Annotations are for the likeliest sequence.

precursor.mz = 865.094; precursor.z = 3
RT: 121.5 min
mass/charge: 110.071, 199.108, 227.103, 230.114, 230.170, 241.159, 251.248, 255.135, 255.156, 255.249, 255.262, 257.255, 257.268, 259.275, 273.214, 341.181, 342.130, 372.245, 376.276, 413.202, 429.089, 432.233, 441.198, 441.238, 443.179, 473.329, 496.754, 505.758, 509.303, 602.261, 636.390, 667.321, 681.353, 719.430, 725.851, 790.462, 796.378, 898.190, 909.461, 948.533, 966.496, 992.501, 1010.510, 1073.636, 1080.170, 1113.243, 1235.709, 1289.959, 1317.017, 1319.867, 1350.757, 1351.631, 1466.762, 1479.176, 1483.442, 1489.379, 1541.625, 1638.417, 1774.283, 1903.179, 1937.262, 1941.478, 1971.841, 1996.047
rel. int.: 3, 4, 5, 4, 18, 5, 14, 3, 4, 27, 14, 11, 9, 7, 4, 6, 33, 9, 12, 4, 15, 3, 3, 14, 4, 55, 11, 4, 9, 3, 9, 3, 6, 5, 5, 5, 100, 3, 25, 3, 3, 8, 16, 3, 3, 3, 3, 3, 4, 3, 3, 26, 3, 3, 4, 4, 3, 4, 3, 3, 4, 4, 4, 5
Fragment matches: y1 +K(tmt) = 376.276; y2 +P = 473.329; y3 +Y = 636.390; b2 +(tmt)-AA = 372.245; b3 +H = 509.303; b3++ = 255.156; b5 +GD = 681.353; b5++ = 341.181; b6 +D = 796.378; b7 +I = 909.461; b8 +T = 1010.510; b8++ = 505.758; b11 +PED = 1351.631; b12++ +V = 725.851; y4-CH4SO = 719.430; y5-CH4SO = 790.462; y7-CH4SO = 948.533; b8-H2O = 992.501; b8-H2O++ = 496.754; b11-H2O++ = 667.321; a1 = 273.214; int. TP = 199.108; int. PE = 227.103; int. SAA = 230.114; int. PED = 342.130; int. PEDV = 441.198; int. ITPE = 441.238; int. TPED = 443.179; imm(H) = 110.071; cleaved tag = 230.170
Best match: (tmt)-AAHGDDITPEDVMSAAM(ox)YPK(tmt)
Confidence: tentative
Runners-up: (tmt)-AAHGDDITPEDVM(ox)SAAMYPK(tmt) (tentative)
From protein: Pyruvate carboxylase (A0A3Q2FYH2); Location: 997-1016; Protein's organism: Cyprinodon variegatus; Neutral mass: 2592.260 Da

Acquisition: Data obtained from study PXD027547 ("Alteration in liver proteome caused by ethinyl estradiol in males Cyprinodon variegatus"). Taxon: Cyprinodon variegatus. Sample details: run type: fraction series; material: liver; sex: male; TMT mix: 5 ethinyl estradiol 100 ng/L pools and 5 solvent control (DMSO) pools; time: 7 days exposure. The enzyme used for digestion was trypsin. MS used: LTQ Orbitrap Elite.